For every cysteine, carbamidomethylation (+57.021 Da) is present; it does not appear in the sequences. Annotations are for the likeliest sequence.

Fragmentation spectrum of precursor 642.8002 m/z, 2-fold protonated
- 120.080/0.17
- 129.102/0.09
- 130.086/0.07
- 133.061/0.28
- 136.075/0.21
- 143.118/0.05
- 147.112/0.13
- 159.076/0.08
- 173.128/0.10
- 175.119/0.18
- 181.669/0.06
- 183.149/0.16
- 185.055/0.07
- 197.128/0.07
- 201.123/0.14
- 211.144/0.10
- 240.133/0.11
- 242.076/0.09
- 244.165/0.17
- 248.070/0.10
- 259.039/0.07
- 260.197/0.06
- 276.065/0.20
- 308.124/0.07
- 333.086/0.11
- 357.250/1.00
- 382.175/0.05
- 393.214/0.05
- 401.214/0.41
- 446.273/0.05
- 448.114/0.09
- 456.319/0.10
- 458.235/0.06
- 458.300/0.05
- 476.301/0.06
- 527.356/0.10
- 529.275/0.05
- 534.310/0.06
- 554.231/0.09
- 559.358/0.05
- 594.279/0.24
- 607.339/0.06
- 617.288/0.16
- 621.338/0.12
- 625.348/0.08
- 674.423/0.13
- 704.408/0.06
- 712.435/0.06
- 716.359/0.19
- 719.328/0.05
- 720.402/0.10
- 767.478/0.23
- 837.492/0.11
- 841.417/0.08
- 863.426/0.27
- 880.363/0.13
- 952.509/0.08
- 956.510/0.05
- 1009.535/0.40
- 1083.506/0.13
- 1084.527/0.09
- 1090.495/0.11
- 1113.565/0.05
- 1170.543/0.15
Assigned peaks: 147.112 y1 +K; 260.197 y2 +I; 357.250 y3 +P; 456.319 y4 +V; 527.356 y5 +A; 674.423 y6 +F; 837.492 y7 +Y; 952.509 y8 +D; 1009.535 y9 +G; 276.065 b2 +DC; 333.086 b3 +G; 448.114 b4 +D; 129.102 y1-H2O; 130.086 y1-NH3; 248.070 a2; 382.175 int(YFA); 120.080 imm F; 136.075 imm Y
What it could be:
  DCGDYFAVPIK: firm
Chemical formula: C58H85N13O18S; Theoretical neutral mass: 1283.5856 Da; Share of listed intensity explained: 38%; Bond coverage: 9 of 10; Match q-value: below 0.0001; Organism: Mycobacterium tuberculosis

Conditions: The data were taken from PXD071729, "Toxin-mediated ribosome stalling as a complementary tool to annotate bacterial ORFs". Taxonomy: Mycobacterium tuberculosis H37Rv. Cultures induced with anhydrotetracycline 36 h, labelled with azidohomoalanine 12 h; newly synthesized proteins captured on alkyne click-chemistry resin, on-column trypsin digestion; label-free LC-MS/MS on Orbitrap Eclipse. The digest was prepared with trypsin. Instrument | Orbitrap Eclipse.